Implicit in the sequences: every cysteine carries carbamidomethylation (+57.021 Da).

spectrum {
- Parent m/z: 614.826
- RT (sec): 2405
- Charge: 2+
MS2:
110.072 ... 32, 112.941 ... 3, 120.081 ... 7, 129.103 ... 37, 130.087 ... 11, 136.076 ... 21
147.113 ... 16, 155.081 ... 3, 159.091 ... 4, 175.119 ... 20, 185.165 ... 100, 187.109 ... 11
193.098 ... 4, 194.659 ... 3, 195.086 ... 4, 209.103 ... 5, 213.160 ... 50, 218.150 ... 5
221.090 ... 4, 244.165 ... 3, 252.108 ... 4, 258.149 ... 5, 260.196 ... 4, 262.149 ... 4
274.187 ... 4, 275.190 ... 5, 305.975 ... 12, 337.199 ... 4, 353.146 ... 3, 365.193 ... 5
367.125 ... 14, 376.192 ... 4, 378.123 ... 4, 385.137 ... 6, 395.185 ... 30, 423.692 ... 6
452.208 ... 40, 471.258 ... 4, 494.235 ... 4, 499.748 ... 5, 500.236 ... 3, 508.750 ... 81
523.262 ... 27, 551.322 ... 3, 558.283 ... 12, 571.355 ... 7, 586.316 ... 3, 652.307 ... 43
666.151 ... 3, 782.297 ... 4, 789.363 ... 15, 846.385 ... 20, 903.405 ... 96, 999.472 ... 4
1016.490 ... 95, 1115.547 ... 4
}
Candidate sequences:
1. LVLGGHEFNSR	very strong, 99%
Molecular formula: C54H85N17O16; Monoisotopic mass: 1227.6360 Da; Share of listed intensity explained: 76%; Backbone bonds with an ion: 10 of 10; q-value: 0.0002; Precursor neutral mass: 1227.637 Da; Order not shown by the fragments: none
Marked peaks: 110.072 -> Imm-H, 120.081 -> Imm-F, 175.119 -> y1, 185.165 -> a2, 195.086 -> internal GH, 213.160 -> b2, 252.108 -> internal GGH, 262.149 -> y2, 365.193 -> internal LGGH, 376.192 -> y3, 395.185 -> y6^2+, 423.692 -> y7^2+, 452.208 -> y8^2+, 499.748 -> y9-H2O^2+, 500.236 -> y9-NH3^2+, 508.750 -> y9^2+, 523.262 -> y4, 558.283 -> y10^2+, 652.307 -> y5, 789.363 -> y6, 846.385 -> y7, 903.405 -> y8, 999.472 -> y9-NH3, 1016.490 -> y9, 1115.547 -> y10

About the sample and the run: The sample was taken from Clostridioides difficile 630. The study characterises CotL, a spore coat protein of Clostridioides difficile needed for assembly of the spore coat and exosporium. Shotgun proteomics of purified spores was used to identify spore proteins. Only one run, from strain 630 spores, is deposited here. The sample: strain: 630; material: spores; extract: total spore proteins, urea 8 M. The proteins were cleaved with trypsin. The fragmentation method was HCD, and the measurements were made on Q Exactive HF.